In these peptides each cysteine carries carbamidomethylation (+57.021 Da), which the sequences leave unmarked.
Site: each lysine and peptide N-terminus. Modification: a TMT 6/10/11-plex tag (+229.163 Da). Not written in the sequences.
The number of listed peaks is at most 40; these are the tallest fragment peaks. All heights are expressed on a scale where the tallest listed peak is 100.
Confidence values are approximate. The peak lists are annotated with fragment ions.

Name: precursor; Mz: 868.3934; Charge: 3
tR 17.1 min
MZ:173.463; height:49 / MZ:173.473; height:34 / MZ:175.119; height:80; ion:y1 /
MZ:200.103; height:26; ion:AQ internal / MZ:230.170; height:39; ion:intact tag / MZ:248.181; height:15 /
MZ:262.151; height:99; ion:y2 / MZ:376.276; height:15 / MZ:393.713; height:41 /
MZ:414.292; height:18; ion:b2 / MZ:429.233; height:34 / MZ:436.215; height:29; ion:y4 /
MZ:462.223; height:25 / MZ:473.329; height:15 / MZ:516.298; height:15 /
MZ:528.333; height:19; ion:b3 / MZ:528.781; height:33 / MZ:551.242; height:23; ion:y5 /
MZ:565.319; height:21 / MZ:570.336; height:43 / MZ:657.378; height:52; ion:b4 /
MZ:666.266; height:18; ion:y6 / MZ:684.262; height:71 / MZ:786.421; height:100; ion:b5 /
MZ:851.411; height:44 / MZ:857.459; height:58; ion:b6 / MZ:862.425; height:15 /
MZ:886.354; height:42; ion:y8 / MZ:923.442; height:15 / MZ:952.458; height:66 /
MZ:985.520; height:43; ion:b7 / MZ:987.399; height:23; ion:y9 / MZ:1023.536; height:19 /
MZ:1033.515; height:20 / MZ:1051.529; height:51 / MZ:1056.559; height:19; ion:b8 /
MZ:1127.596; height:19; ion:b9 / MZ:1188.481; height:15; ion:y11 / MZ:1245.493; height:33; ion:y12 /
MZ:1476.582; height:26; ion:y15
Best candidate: AINEEAQAAGSSGSNTGYDDSSSR
Probability correct: 99%
Other candidates: n/a
Chemical formula: C100[13C]4H164N31[15N]O46
Calculated monoisotopic mass: 2602.1582 Da
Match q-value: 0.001
Protein match: Ubiquitin-like domain-containing protein (CTHT_0034870, G0S6G8)
Protein positions: 26-49
Order not shown by the fragments: A1-I2, G10-S12, S14-N15, G17-Y18

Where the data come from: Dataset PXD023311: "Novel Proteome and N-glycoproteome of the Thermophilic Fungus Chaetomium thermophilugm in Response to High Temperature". The sample originates from Thermochaetoides thermophila. Recorded for this sample: strain: CGMCC 3.17990; material: mycelium; medium: CCM medium; time: 3 days growth; temperature: 30, 50 and 55 °C mixed in one TMT set; fraction: 2. The sample was digested using trypsin. Precursors were fragmented using HCD; instrument: Q Exactive Plus.